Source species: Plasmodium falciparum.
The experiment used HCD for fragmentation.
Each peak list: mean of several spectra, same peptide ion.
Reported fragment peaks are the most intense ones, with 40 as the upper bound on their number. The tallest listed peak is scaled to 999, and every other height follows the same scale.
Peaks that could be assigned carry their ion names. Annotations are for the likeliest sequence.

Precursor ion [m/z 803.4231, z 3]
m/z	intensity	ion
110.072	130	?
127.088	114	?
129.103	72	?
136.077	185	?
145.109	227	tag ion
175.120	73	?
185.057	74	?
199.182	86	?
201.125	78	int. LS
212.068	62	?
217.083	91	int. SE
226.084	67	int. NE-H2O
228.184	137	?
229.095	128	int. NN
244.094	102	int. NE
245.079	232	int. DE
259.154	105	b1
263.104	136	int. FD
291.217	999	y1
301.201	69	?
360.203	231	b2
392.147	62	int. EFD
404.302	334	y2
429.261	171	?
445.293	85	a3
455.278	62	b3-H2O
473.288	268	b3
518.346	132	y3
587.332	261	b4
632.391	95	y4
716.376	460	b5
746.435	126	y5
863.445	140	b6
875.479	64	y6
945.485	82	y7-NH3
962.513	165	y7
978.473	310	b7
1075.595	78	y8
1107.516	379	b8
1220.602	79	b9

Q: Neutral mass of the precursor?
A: Computed: 2407.247 Da. Method: (m/z − 1.00728) × 3.

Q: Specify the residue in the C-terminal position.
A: Lysine (K).

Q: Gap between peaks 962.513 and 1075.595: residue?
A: The observed gap, 113.082, agrees with the residue mass of leucine or isoleucine (L/I), 113.084.

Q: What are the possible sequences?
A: (+144.10)-NTINEFDELLLSENNNLK(+144.10)
Assignment confidence: 99%

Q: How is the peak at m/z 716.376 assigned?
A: The ion at m/z 716.376 is b5, corresponding to the first 5 residues (NTINE), charge 1+.